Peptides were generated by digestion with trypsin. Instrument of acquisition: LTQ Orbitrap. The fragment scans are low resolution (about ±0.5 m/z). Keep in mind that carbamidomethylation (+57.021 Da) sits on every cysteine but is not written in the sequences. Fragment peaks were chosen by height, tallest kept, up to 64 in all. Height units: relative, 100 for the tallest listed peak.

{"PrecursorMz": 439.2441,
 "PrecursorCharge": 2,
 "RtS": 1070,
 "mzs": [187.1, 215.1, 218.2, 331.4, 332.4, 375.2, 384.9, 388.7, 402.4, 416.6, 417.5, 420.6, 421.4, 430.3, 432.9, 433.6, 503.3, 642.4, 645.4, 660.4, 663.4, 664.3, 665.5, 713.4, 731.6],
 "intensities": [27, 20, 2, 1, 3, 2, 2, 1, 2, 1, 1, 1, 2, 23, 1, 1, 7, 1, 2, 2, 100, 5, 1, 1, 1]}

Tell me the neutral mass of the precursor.
That works out to 876.474 Da: (m/z − 1.00728) × 2.

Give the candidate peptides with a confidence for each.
{"TLCTAIAK": "secure"}

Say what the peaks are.
ion	m/z
a2	187.1
b2	215.1
y6(2+)	332.4
precursor-H2O(2+)	430.3
y5	503.3
y6-H2O	645.4
b6	660.4
y6	663.4
y6 isotope	664.3